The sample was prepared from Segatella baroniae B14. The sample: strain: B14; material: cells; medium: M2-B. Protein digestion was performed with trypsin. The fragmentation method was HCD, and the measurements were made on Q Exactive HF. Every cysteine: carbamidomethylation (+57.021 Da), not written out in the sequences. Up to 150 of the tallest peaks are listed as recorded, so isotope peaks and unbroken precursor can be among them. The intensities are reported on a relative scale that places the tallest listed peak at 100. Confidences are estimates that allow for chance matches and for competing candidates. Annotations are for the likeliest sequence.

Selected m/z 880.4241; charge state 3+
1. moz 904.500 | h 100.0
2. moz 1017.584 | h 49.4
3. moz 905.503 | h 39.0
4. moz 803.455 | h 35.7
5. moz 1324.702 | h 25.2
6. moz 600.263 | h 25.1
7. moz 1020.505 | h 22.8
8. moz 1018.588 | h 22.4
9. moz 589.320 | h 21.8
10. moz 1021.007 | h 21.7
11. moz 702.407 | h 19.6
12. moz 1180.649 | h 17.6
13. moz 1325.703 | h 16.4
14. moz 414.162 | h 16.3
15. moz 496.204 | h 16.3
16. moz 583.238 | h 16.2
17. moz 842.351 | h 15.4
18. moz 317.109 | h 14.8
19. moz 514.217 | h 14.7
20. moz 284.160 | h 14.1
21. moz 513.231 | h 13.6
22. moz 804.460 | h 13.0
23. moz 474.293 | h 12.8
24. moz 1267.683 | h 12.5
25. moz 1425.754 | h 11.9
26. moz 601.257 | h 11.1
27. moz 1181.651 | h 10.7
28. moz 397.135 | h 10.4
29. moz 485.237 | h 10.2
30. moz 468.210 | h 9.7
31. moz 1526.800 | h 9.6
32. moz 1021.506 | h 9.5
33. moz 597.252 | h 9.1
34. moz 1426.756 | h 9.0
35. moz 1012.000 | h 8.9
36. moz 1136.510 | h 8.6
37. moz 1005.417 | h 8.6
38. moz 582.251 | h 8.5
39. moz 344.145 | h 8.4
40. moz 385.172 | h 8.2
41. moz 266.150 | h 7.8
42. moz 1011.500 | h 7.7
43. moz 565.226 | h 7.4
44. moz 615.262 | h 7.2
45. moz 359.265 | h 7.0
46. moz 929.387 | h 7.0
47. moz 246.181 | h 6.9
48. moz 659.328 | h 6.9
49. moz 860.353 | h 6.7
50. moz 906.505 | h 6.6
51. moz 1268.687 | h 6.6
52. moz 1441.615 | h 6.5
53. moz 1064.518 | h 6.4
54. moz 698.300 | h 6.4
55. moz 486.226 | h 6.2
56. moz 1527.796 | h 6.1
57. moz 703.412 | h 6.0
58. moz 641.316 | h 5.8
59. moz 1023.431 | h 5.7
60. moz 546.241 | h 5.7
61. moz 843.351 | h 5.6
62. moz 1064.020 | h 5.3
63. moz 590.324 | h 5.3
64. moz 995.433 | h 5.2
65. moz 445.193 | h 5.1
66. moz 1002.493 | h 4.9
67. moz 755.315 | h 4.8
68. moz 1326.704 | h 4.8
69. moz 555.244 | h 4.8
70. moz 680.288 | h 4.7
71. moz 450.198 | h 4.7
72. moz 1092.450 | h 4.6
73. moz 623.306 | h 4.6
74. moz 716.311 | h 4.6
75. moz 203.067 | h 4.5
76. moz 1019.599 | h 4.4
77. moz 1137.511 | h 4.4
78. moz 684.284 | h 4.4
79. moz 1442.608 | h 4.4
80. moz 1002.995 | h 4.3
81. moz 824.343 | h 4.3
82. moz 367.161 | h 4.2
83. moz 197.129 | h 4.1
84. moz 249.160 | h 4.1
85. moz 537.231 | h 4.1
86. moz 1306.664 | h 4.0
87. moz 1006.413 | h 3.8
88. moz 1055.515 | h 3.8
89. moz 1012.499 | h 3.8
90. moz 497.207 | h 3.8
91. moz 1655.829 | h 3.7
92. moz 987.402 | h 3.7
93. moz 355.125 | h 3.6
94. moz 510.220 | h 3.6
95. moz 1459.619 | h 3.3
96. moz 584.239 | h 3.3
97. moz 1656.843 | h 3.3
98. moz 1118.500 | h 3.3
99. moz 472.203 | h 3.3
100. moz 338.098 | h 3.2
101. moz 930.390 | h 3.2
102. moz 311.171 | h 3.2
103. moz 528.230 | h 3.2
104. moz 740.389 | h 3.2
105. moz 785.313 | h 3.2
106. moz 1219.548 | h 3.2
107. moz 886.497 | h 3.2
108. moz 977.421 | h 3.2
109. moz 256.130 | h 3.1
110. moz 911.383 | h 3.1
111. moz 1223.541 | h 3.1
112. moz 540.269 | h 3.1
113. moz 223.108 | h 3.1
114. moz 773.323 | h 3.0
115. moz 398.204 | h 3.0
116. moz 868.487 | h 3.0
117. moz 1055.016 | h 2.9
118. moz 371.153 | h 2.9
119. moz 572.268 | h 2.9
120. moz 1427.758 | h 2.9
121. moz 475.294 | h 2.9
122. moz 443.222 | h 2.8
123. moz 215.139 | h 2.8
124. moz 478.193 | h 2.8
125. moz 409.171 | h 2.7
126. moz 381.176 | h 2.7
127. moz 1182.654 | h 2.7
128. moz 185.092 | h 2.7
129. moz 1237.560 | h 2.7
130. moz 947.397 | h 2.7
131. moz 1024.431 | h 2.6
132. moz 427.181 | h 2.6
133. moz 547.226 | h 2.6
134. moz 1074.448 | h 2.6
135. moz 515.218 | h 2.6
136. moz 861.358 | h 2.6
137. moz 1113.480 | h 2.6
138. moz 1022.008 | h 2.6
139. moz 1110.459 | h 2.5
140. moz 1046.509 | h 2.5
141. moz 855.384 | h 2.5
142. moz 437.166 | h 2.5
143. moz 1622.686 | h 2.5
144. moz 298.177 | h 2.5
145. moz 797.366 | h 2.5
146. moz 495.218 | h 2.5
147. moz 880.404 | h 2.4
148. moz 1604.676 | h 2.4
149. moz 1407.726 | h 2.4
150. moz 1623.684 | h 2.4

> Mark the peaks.
ion	m/z
y2	246.181
y3	359.265
y4	474.293
y5	589.320
y6	702.407
y7	803.455
y8	904.500
y9	1017.584
y10	1180.649
y11	1267.683
y12	1324.702
y13	1425.754
y14	1526.800
y15	1655.829
y19^2	1020.505
y20^2	1064.020
b2	203.067
b3	317.109
b4	414.162
b5	513.231
b6	600.263
b9	855.384
b11	1113.480
b15	1459.619
b16	1622.686
y8-H2O	886.497
y13-H2O	1407.726
y19-H2O^2	1011.500
y20-H2O^2	1055.016
b4-NH3	397.135
b5-H2O	495.218
b5-NH3	496.204
b6-H2O	582.251
b6-NH3	583.238
b7-NH3	680.288
b15-H2O	1441.615
b16-H2O	1604.676
a5	485.237
a6	572.268
internal SP	185.092
internal PV	197.129
internal IT	215.139
internal PGT	256.130
internal PVS-H2O	266.150
internal PVS	284.160
internal NPV	311.171
internal IDD	344.145
internal PGTE	385.172
internal NPVS	398.204
internal TGSY	409.171
internal TIDD	445.193
internal PGTEE	514.217
internal PGTEET	615.262
y4 isotope	475.294
b5-NH3 isotope	497.207
internal PGTEE isotope	515.218
b6-NH3 isotope	584.239
y5 isotope	590.324
y6 isotope	703.412
y7 isotope	804.460
y8 isotope	905.503
y8 2nd isotope	906.505
y19-H2O^2 isotope	1012.000
y19-H2O^2 2nd isotope	1012.499
y9 isotope	1018.588
y9 2nd isotope	1019.599
y19^2 isotope	1021.007
y19^2 2nd isotope	1021.506
y19^2 3rd isotope	1022.008
y20-H2O^2 isotope	1055.515
y20^2 isotope	1064.518
y10 isotope	1181.651
y10 2nd isotope	1182.654
y11 isotope	1268.687
y12 isotope	1325.703
y12 2nd isotope	1326.704
y13 isotope	1426.756
y13 2nd isotope	1427.758
b15-H2O isotope	1442.608
y14 isotope	1527.796
b16 isotope	1623.684
y15 isotope	1656.843

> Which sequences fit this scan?
SDNPVSPGTEETTGSYITTIDDLVK
Conf.: high, 99%

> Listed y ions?
y2, y3, y4, y5, y6, y7, y8, y9, y10, y11, y12, y13, y14, y15, y19 and y20.

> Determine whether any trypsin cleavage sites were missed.
There are none.

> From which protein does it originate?
Putative lipoprotein (PBR_1569, D8DU09), residues 29 to 53.